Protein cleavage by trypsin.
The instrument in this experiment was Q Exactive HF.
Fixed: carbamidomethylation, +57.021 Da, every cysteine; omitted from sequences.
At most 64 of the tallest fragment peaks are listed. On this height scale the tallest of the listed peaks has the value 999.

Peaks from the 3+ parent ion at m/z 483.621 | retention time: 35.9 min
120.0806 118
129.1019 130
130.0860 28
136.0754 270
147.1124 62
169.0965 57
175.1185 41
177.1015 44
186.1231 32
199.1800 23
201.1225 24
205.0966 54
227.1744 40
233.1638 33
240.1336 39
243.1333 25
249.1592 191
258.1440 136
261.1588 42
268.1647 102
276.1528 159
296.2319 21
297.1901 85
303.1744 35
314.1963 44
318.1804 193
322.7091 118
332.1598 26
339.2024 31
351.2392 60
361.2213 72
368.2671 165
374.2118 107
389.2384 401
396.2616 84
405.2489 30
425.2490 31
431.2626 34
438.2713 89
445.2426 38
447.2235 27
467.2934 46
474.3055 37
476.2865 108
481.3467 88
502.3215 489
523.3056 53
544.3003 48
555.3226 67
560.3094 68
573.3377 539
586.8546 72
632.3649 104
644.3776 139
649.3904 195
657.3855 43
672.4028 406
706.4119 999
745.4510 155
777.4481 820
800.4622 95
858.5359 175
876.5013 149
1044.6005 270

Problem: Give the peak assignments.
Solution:
- y1, 147.1124
- y2, 276.1528
- y3, 389.2384
- y4, 502.3215
- y5, 649.3904
- y6, 706.4119
- y7, 777.4481
- y10, 1044.6005
- y11 2+, 586.8546
- b3, 405.2489
- b5, 573.3377
- b6, 672.4028
- b8, 800.4622
- y1-H2O, 129.1019
- y1-NH3, 130.0860
- y2-H2O, 258.1440
- y5-NH3, 632.3649
- b5-H2O, 555.3226
- a2, 249.1592
- int(PA), 169.0965
- int(GF-CO), 177.1015
- int(LL-CO), 199.1800
- int(GF), 205.0966
- int(LL), 227.1744
- int(FL-CO), 233.1638
- int(LE), 243.1333
- int(FL), 261.1588
- int(PAV), 268.1647
- int(KPA), 297.1901
- int(GFL), 318.1804
- int(PAVA), 339.2024
- int(KPAV), 396.2616
- int(GFLL), 431.2626
- immonium F, 120.0806
- immonium Y, 136.0754

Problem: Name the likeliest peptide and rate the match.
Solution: YLKPAVAGFLLEK, 0.99

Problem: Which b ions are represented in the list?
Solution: b3, b5, b6 and b8.

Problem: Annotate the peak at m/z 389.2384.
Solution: At m/z 389.2384 the ion is y3, which denotes the last 3 residues (LEK), charge 1+.